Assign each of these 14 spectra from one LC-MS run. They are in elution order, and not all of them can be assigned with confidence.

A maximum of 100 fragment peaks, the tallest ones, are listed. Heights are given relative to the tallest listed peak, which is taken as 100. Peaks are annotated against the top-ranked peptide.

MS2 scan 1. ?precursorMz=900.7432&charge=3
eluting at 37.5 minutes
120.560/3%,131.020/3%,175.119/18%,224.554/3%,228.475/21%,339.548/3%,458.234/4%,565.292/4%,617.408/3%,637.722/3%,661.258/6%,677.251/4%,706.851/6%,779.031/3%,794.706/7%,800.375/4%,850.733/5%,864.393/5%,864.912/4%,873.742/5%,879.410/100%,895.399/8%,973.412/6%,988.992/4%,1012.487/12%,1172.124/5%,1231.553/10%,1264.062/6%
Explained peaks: y(1) (175.119); y(4) (458.234); y(11)++ (565.292); b(5) (677.251); y(14)++ (706.851); y(17)++ (864.393); p-CH4SO+++ (879.410); b(8) (973.412); y(20)++ (1012.487)
Hits:
1) (ac)-M(ox)ESRDPAQPMSPGEATQSGARPADR [highly likely, 90%]
Chemical formula: C107H174N36O42S2
Precursor mass error: +1.8 ppm
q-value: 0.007
Observed mass: 2699.208 Da

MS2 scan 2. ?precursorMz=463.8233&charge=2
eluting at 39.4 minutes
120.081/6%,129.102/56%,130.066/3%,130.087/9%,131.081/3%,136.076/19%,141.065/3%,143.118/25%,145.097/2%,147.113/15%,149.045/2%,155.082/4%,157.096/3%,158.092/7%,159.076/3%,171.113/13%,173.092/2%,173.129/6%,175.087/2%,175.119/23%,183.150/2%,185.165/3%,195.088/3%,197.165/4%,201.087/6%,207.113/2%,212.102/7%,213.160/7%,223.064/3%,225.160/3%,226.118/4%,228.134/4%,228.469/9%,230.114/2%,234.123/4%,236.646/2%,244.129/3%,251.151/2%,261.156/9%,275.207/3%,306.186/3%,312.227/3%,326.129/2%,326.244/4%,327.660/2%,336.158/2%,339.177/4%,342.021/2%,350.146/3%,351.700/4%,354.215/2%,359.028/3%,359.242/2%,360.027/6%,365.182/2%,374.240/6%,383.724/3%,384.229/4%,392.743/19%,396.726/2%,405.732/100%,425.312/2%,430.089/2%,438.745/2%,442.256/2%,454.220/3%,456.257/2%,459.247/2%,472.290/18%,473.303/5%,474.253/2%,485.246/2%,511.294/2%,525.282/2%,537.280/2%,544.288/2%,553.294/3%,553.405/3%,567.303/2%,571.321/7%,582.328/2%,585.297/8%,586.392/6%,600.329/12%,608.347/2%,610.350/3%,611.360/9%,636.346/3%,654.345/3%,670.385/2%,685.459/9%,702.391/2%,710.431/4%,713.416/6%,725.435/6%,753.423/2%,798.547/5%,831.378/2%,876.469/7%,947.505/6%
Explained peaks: y(1)-H2O (129.102); y(1)-NH3 (130.087); y(1) (147.113); b(2)-NH3 (225.160); y(2)-NH3 (244.129); y(2) (261.156); y(3) (374.240); y(4) (473.303); b(5) (553.405); y(5) (586.392); y(6) (685.459); y(7) (798.547)
Hits:
1) KLVLVLNK [highly likely, 90%]
Chemical formula: C44H83N11O10
Precursor mass error: -0.4 ppm
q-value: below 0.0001
Observed mass: 925.632 Da

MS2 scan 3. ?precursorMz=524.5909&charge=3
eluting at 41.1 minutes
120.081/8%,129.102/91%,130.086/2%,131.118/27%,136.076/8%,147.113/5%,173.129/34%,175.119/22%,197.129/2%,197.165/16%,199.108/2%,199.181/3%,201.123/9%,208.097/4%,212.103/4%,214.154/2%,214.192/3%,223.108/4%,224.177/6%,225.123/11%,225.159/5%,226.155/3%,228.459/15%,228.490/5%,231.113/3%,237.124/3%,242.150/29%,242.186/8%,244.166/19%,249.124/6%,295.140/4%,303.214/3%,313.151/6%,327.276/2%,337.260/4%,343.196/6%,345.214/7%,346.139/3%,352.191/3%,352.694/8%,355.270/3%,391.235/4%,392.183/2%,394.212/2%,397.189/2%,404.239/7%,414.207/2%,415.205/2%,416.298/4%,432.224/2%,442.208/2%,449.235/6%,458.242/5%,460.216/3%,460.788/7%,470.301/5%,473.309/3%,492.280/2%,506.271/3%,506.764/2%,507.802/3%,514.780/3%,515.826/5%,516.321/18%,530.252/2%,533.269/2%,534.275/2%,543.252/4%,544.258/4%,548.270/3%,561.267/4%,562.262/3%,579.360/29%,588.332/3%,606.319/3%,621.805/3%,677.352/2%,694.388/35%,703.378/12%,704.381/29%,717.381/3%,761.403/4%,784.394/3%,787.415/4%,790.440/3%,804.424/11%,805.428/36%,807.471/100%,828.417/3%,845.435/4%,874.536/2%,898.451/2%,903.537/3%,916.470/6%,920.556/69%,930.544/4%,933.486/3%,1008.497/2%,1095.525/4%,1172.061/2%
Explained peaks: F immonium (120.081); y(1)-H2O (129.102); y(1)-NH3 (130.086); Y immonium (136.076); y(1) (147.113); a(2) (173.129); b(2) (201.123); y(3) (345.214); y(4) (473.309); y(9)++ (548.270); y(5) (588.332); y(10)++ (621.805); y(6) (717.381); y(7)-NH3 (828.417); y(7) (845.435); y(8) (1008.497); y(9) (1095.525)
Hits:
1) SLEFSYQEDKPTK [more likely than not, 80%]
2) SLEFSYQEDKTPK [less likely, 10%]
These differ by one swap of neighbours.
Observed mass: 1570.751 Da
Likely interfering peptide: LQTPNTFPK, charge 2, m/z 523.29; its peaks: b(2) (242.150); y(2) (244.166); b(3) (343.196); y(3) (391.235); y(4) (492.280); y(6) (703.378); y(7) (804.424)

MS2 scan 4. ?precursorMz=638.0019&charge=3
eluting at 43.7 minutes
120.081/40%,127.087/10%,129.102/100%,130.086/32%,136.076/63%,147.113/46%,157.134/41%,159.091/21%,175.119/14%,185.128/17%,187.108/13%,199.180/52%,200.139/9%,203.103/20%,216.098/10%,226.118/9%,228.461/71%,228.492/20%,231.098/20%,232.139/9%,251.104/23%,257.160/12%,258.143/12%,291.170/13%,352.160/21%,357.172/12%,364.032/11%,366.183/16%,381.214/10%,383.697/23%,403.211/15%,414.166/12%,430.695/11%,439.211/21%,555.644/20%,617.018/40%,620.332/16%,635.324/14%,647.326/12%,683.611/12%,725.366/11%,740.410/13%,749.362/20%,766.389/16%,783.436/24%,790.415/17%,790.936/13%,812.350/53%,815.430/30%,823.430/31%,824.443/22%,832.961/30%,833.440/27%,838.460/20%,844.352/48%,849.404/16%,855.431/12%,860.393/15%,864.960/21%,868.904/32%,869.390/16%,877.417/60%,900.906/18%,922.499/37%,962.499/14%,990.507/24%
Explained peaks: F immonium (120.081); y(1)-H2O (129.102); y(1)-NH3 (130.086); Y immonium (136.076); y(1) (147.113); a(2) (203.103); b(2) (231.098); y(2)-H2O (257.160); y(2)-NH3 (258.143); b(6)-H2O++ (366.183); y(6)-H2O++ (403.211); b(7)-NH3++ (430.695); b(7)++ (439.211); b(5) (635.324); b(6) (749.362); y(12)++ (790.936); y(6) (823.430); b(7)-NH3 (860.393); b(7) (877.417); y(7) (922.499); b(8) (990.507)
Hits:
1) TETRFNQLVEQYKQK [almost certain, 99%]
Chemical formula: C84H134N24O27
Precursor mass error: -0.6 ppm
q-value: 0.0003
Observed mass: 1910.984 Da

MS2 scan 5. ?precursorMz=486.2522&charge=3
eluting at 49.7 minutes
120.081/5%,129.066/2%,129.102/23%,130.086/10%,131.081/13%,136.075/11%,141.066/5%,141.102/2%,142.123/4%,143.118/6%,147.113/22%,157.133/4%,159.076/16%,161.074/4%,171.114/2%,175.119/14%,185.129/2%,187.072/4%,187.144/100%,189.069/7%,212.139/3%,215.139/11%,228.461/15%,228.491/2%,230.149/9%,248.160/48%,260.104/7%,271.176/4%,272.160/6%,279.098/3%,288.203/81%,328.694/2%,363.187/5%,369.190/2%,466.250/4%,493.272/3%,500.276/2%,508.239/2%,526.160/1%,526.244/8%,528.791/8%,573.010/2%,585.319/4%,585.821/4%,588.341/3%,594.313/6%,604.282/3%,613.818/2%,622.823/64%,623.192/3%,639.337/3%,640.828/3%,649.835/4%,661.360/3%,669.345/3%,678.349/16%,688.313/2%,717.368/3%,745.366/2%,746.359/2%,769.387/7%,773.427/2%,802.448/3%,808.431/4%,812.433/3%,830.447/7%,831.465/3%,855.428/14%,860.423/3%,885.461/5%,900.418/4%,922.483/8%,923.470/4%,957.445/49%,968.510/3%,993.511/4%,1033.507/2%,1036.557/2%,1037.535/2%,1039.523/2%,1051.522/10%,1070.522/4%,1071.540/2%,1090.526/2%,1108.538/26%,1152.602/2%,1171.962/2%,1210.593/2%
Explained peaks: F immonium (120.081); y(1)-H2O (129.102); y(1)-NH3 (130.086); a(2) (131.081); Y immonium (136.075); b(2)-H2O (141.066); y(1) (147.113); b(2) (159.076); y(2)-H2O (230.149); y(2) (248.160); y(3) (363.187); b(8)++ (466.250); y(4)-H2O (508.239); y(4) (526.244); y(9)++ (585.319); y(9)++ isotope (585.821); y(5) (639.337); y(10)-H2O++ (640.828); y(10)++ (649.835); y(11)-H2O++ (669.345); y(11)++ (678.349); y(9)-NH3 (1152.602)
Hits:
1) TGENFRLIYDTK [almost certain, 99%]
Chemical formula: C65H101N17O21
Precursor mass error: -0.7 ppm
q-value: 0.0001
Observed mass: 1455.735 Da

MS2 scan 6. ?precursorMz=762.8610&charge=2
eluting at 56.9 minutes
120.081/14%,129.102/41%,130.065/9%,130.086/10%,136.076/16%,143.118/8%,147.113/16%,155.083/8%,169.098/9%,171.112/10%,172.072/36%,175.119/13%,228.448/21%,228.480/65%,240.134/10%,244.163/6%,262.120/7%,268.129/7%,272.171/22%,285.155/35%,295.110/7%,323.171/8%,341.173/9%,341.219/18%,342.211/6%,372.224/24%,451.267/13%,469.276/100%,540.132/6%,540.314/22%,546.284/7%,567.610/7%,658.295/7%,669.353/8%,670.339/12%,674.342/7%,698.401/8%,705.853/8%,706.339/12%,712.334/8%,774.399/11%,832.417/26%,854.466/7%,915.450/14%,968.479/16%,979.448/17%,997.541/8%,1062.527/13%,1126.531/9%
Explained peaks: F immonium (120.081); y(1)-H2O (129.102); y(1)-NH3 (130.086); Y immonium (136.076); internal GL-CO (143.118); y(1) (147.113); internal PG (155.083); internal AP (169.098); internal GL (171.112); b(2) (172.072); internal NF (262.120); b(3)-NH3 (268.129); b(3) (285.155); internal FM(ox) (295.110); internal APPG (323.171); y(4) (372.224); y(5) (469.276); y(6) (540.314); y(7) (669.353); y(8) (832.417); y(9) (979.448); y(10)-CH4SO (1062.527); y(10) (1126.531)
Hits:
1) NGLNFM(ox)YEAPPGAK [almost certain, 99%]
Chemical formula: C68H101N17O21S
Precursor mass error: -0.3 ppm
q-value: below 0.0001
Observed mass: 1523.707 Da

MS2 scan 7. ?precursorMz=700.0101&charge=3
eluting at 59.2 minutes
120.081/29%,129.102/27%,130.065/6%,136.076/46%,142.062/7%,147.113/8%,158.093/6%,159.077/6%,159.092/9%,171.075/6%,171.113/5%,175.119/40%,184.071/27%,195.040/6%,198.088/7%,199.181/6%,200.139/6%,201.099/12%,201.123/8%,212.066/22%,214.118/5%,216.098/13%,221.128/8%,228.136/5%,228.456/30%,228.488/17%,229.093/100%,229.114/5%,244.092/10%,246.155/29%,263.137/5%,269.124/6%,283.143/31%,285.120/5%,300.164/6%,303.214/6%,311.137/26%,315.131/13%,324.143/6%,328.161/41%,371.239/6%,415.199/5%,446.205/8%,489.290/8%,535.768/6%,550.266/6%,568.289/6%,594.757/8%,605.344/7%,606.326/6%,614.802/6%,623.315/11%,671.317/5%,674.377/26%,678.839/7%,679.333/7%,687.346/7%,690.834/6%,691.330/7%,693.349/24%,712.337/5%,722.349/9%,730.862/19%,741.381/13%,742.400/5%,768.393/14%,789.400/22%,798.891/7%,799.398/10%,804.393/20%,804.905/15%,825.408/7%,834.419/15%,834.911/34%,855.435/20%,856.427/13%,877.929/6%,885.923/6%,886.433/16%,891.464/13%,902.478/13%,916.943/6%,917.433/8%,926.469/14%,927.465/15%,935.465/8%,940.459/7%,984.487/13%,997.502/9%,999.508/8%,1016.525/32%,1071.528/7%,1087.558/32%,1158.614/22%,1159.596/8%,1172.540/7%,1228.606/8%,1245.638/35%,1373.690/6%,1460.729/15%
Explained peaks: F immonium (120.081); Y immonium (136.076); y(1)-NH3 (158.093); internal SA (159.077); W immonium (159.092); y(1) (175.119); internal SQ-H2O (198.088); internal NL-CO (200.139); a(2) (201.099); b(2)-NH3 (212.066); internal NV (214.118); internal SQ (216.098); internal NL (228.136); b(2) (229.093); internal VY (263.137); a(3) (300.164); y(2) (303.214); b(3)-NH3 (311.137); b(3) (328.161); y(3) (489.290); y(9)-NH3++ (535.768); y(11)-NH3++ (614.802); y(11)++ (623.315); y(5) (674.377); y(12)-NH3++ (678.839); y(12)++ (687.346); y(13)-NH3++ (722.349); y(13)++ (730.862); y(6) (789.400); y(14)++ (804.393); y(15)++ (885.923); y(7) (902.478); y(16)-H2O++ (926.469); y(16)++ (935.465); y(8)-NH3 (999.508); y(8) (1016.525); y(9) (1087.558); y(10) (1158.614); y(11)-NH3 (1228.606); y(11) (1245.638); y(12) (1373.690); y(13) (1460.729)
Hits:
1) NNVYFSQSAANLDNAWKR [almost certain, 99%]
Chemical formula: C92H136N28O29
Precursor mass error: +2.7 ppm
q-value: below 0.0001
Observed mass: 2097.008 Da

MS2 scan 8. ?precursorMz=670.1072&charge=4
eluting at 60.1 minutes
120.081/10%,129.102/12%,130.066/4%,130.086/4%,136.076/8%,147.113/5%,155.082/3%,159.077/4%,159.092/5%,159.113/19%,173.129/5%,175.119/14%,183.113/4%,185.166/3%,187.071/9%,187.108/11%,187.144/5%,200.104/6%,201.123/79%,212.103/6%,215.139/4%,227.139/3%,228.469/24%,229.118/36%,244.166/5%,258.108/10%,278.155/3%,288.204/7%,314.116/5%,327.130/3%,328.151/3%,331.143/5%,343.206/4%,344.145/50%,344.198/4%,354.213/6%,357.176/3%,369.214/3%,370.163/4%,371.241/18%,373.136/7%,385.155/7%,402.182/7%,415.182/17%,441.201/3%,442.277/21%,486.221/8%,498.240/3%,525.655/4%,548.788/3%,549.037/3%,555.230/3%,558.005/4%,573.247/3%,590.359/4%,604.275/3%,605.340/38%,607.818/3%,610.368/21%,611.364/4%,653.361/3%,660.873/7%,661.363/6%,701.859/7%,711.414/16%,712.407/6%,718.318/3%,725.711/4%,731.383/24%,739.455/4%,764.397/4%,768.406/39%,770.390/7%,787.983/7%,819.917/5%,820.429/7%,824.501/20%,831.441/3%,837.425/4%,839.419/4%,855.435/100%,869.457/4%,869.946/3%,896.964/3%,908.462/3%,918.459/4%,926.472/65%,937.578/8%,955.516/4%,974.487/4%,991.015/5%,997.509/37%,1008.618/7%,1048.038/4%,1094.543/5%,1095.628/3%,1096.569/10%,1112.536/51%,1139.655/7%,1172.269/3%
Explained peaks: a(2) (159.113); y(1) (175.119); b(2) (187.108); y(2) (288.204); b(4)-H2O (369.214); y(11)++ (701.859); y(18)+++ (731.383); y(19)+++ (764.397); y(12)++ (770.390); y(13)++ (819.917); y(14)++ (869.457); y(15)-NH3++ (918.459); y(16)++ (991.015); y(17)++ (1048.038); y(18)++ (1096.569)
Hits:
1) SVLSVPNKDVVHMQNDVERLEIR [highly likely, 90%]
Chemical formula: C114H193N35O37S
Precursor mass error: -0.8 ppm
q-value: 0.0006
Observed mass: 2676.400 Da

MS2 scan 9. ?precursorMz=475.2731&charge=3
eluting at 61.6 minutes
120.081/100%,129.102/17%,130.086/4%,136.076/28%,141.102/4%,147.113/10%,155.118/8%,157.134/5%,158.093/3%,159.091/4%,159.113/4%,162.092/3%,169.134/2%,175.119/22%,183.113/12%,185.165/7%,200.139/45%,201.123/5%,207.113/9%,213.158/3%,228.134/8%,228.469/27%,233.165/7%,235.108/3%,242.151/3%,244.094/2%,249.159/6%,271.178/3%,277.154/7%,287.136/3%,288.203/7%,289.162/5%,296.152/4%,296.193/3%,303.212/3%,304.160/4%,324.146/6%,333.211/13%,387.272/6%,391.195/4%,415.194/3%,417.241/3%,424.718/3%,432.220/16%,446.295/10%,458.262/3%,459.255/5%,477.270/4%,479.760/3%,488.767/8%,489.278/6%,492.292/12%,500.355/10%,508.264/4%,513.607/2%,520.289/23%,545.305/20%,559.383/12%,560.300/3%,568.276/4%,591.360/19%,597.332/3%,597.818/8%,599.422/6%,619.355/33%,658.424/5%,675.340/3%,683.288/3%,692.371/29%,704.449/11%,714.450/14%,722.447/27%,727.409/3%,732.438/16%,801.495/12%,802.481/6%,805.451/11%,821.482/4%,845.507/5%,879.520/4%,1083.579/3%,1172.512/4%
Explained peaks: F immonium (120.081); Y immonium (136.076); y(1)-NH3 (158.093); y(1) (175.119); y(2)-NH3 (287.136); y(2) (304.160); y(3)-NH3 (415.194); y(3) (432.220); a(4) (492.292); b(4) (520.289); y(4) (545.305); a(5) (591.360); b(5) (619.355); y(5)-NH3 (675.340); y(5) (692.371); a(6) (704.449); b(6) (732.438); y(6) (805.451); b(7) (879.520)
Hits:
1) RLSYVLFIQER [almost certain, 99%]
Chemical formula: C66H106N18O17
Precursor mass error: -0.6 ppm
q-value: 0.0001
Observed mass: 1422.797 Da
Likely interfering peptide: NLYIISVK, charge 2, m/z 475.29; its peaks: y(1) (147.113); b(2) (228.134); y(3) (333.211); b(3) (391.195); y(4) (446.295); y(5) (559.383); y(6) (722.447)

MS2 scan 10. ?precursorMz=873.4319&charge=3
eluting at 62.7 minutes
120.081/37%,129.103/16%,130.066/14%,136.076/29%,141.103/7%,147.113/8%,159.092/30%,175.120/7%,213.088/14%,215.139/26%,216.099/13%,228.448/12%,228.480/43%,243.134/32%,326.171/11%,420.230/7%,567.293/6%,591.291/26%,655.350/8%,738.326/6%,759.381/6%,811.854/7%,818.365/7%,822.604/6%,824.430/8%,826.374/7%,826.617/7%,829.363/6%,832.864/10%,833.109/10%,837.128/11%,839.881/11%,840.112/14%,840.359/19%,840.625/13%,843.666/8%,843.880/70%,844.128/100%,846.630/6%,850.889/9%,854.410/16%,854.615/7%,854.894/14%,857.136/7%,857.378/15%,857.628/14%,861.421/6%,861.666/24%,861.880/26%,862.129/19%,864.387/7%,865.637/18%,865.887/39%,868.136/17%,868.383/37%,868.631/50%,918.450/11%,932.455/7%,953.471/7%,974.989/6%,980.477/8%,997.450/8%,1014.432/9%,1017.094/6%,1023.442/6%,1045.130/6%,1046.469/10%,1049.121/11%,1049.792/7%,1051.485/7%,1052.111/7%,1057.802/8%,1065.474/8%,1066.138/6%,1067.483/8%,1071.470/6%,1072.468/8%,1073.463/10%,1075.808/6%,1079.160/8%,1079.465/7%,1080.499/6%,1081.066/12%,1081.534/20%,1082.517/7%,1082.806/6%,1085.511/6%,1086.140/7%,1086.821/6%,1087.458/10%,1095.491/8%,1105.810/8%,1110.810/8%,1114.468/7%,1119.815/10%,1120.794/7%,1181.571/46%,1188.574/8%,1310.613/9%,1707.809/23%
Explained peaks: F immonium (120.081); y(1)-H2O (129.103); y(1) (147.113); a(2) (215.139); b(2) (243.134); b(3)-H2O (326.171); y(4) (420.230); y(5) (567.293); y(10)++ (591.291); b(14)-NH3++ (759.381); y(7) (824.430); y(15)++ (854.410); y(16)++ (918.450); y(8) (953.471); y(17)++ (974.989); y(9)-NH3 (1067.483); y(10) (1181.571); y(21)++ (1188.574); y(11) (1310.613); y(15) (1707.809)
Hits:
1) LETNPDIKPSNVEPMEKEFGLCK [almost certain, 99%]
Chemical formula: C114H184N28O38S2
Precursor mass error: -1.1 ppm
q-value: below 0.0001
Observed mass: 2617.274 Da

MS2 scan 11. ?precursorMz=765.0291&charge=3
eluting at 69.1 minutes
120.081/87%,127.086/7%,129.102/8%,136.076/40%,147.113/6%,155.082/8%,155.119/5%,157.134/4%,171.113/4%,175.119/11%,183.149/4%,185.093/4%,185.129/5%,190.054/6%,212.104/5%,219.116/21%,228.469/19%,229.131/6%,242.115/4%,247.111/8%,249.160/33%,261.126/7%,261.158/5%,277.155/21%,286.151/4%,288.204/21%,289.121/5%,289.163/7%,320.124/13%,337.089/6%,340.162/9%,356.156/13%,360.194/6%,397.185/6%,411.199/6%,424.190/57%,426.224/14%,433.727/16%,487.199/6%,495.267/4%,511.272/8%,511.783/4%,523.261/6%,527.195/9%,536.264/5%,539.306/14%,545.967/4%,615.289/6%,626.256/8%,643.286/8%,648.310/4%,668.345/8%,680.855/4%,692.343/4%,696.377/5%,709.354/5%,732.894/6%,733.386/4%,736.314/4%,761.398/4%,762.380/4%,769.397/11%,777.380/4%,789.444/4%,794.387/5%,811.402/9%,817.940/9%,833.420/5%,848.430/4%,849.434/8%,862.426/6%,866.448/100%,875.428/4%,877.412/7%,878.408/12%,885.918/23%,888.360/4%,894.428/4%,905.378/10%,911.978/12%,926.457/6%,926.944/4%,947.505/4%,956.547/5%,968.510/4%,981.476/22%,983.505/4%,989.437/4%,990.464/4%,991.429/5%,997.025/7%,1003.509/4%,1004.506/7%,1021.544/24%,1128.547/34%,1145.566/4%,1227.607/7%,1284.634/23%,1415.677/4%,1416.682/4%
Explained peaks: F immonium (120.081); Y immonium (136.076); y(1) (175.119); internal PS (185.093); internal M(ox)V-CO (219.116); internal PSG (242.115); internal M(ox)V (247.111); a(2) (249.160); internal IM(ox) (261.126); b(2) (277.155); y(2) (289.163); internal PSGN (356.156); b(3)-CH4SO (360.194); b(3) (424.190); y(3) (426.224); y(7)++ (433.727); internal PSGNM (487.199); a(4) (495.267); b(4) (523.261); y(4) (539.306); y(5) (668.345); y(6) (769.397); y(7)-H2O (848.430); y(7) (866.448); y(16)-NH3++ (877.412); b(8) (878.408); y(16)++ (885.918); y(17)-NH3++ (926.944); y(8) (981.476); y(9) (1128.547); y(10) (1227.607); y(11) (1284.634); y(12) (1415.677); y(12) isotope (1416.682)
Hits:
1) YIM(ox)VPSGNMGVFDPTEIHNR [almost certain, 99%]
Chemical formula: C100H153N27O31S2
Precursor mass error: -0.5 ppm
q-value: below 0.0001
Observed mass: 2292.065 Da

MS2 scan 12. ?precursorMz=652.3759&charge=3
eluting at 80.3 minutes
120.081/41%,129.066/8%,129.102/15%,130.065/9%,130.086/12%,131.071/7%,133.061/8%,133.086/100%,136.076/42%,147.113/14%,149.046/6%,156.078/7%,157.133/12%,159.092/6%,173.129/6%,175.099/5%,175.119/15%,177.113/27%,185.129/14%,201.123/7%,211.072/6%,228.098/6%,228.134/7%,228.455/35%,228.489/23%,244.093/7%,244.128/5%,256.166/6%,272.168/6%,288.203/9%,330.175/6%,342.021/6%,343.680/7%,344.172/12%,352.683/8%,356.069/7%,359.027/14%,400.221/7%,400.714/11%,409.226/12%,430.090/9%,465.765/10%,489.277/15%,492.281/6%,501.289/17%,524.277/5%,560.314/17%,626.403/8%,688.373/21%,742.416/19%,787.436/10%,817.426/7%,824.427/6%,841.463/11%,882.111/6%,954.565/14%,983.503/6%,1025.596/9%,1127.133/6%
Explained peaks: y(1) (175.119); y(2) (272.168); b(6)-H2O++ (343.680); b(6)-NH3++ (344.172); b(6)++ (352.683); b(7)-H2O++ (400.221); b(7)-NH3++ (400.714); b(7)++ (409.226); b(8)++ (465.765); b(9)-H2O++ (492.281); b(9)++ (501.289); y(6) (742.416); y(7) (841.463); y(8) (954.565); y(9) (1025.596)
Hits:
1) QHRGPQLLALVEEVLPR [almost certain, 99%]
Chemical formula: C87H147N27O24
Precursor mass error: -2.7 ppm
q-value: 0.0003
Observed mass: 1954.106 Da

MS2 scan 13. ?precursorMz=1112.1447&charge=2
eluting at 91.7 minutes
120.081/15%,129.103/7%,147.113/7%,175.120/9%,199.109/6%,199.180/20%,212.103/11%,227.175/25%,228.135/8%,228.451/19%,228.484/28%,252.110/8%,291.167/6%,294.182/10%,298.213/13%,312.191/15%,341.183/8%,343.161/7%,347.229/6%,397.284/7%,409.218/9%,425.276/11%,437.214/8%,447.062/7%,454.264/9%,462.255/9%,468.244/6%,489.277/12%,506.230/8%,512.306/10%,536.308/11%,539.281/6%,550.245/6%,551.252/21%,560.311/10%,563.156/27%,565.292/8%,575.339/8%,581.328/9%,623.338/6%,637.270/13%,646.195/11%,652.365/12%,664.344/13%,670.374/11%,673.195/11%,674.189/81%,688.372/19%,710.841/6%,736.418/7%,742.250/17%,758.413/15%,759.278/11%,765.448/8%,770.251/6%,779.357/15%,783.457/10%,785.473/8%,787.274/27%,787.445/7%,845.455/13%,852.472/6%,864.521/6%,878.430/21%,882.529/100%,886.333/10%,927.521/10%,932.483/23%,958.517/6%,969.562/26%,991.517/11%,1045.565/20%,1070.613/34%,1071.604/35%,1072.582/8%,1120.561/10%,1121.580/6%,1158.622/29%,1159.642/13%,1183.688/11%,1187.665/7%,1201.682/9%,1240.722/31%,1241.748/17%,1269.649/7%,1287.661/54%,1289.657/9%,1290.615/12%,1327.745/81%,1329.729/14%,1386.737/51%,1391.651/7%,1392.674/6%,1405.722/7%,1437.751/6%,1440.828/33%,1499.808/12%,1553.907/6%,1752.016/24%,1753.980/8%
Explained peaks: y(1)-H2O (129.103); y(1) (147.113); a(2) (199.180); b(2) (227.175); internal PTL-H2O (294.182); b(3) (298.213); internal PTL (312.191); internal ASSP (343.161); y(3) (347.229); internal PTLI (425.276); b(5)-H2O (454.264); y(4) (462.255); internal PTLIS (512.306); internal PPLLD (536.308); y(5) (575.339); internal PPLLDS (623.338); b(7)-H2O (652.365); b(7) (670.374); b(8)-H2O (765.448); b(8) (783.457); y(7) (785.473); y(8)-H2O (864.521); y(8) (882.529); y(9) (969.562); y(10) (1070.613); y(11) (1183.688); y(12) (1240.722); y(13) (1327.745); y(14) (1440.828); y(15) (1553.907); y(17) (1752.016)
Hits:
1) LIASSPTLISGITSPPLLDSIK [almost certain, 99%]
Chemical formula: C101H175N23O32
Precursor mass error: -1.1 ppm
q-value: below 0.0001
Observed mass: 2222.275 Da

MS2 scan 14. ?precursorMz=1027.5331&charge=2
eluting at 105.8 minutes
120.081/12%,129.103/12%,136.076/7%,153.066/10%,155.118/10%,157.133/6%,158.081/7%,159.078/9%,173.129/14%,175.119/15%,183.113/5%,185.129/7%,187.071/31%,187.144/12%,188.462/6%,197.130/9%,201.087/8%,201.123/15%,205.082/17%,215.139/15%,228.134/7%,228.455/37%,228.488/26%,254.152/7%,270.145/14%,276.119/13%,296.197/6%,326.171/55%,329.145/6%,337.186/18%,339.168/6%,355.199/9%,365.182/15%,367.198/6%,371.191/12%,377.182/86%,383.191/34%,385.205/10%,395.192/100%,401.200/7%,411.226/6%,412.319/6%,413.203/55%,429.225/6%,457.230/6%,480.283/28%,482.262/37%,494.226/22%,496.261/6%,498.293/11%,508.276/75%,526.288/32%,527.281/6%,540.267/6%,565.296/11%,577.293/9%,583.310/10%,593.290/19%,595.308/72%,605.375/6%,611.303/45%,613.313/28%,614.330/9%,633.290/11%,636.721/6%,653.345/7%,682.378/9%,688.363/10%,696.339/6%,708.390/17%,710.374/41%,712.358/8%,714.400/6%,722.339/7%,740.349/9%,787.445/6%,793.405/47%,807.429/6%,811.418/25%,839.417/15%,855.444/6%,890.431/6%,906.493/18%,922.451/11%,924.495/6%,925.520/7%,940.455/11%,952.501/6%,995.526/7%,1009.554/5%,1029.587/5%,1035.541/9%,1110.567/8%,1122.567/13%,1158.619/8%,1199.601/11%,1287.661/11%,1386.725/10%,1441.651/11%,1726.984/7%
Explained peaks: y(2)-H2O (187.071); a(2) (197.130); y(2) (205.082); internal PGV (254.152); y(3) (276.119); b(3) (326.171); y(4)-H2O (371.191); internal EPGV (383.191); a(4) (385.205); b(4)-H2O (395.192); internal TIAD (401.200); b(4) (413.203); internal VEVE (457.230); internal PGVEV (482.262); a(5) (498.293); b(5)-H2O (508.276); b(5) (526.288); b(6)-H2O (595.308); internal PGVEVE (611.303); b(6) (613.313); b(7)-H2O (708.390); b(8) (855.444); b(9) (952.501); y(12) (1199.601)
Hits:
1) (pyro)-QITSISIEPGVEVEVTIADA [highly likely, 90%]
Chemical formula: C90H148N20O34
Precursor mass error: +2.4 ppm
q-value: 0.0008
Observed mass: 2053.052 Da

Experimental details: The sample was prepared from Homo sapiens. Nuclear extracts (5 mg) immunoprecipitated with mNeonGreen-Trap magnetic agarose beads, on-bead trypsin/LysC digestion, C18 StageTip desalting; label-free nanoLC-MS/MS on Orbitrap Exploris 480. Experimental condition: strain: HEK-293T; material: nuclear extract; extract: mNeonGreen-Trap immunoprecipitation. Enzyme: trypsin. The measurements used Orbitrap Exploris 480 as the mass spectrometer and HCD for fragmentation.